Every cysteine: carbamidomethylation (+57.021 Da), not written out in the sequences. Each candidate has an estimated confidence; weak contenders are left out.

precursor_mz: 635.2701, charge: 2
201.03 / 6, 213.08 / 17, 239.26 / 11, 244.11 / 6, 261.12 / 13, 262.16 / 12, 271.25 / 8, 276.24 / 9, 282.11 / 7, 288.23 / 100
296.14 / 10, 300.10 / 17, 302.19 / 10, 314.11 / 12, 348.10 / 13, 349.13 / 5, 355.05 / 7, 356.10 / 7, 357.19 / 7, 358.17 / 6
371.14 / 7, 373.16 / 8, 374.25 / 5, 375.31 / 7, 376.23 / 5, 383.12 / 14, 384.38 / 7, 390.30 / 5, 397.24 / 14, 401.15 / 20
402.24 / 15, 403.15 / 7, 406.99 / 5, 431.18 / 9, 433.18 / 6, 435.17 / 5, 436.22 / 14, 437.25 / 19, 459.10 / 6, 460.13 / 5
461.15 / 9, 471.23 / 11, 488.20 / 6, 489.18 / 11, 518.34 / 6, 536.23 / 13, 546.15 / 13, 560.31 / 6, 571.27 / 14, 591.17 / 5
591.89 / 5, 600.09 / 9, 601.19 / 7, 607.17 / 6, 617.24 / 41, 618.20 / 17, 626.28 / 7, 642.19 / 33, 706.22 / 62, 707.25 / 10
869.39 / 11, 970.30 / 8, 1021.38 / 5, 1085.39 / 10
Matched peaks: 276.24 y_2, 706.22 y_6, 869.39 y_7, 435.17 y_7++, 970.30 y_8, 1085.39 y_9, 591.89 y_10++, 300.10 b_3, 401.15 b_4, 591.17 y_5-H2O, 282.11 b_3-H2O, 383.12 b_4-H2O, 546.15 b_5-H2O, 373.16 a_4, 536.23 a_5, 626.28 precursor-H2O++, 707.25 y_6 M+1
Putative peptide: SPDTYPGM[+15.9949]EEK - firm, 99%
Mass error: +2.0 ppm | Source protein: Glycerophosphodiester phosphodiesterase (glpQ, P37965) | Organism: Bacillus subtilis | Stretches of unproven order: P6-E9, E10-K11

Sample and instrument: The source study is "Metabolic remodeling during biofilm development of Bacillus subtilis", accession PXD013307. The sample material stems from Bacillus subtilis subsp. subtilis NCIB 3610 = ATCC 6051 = DSM 10. The sample: strain: NCIB 3610; material: pellicle biofilm cells; time: 28 h. enzyme=trypsin. Fragmentation technique: HCD. The fragment scans are low resolution (about ±0.5 m/z).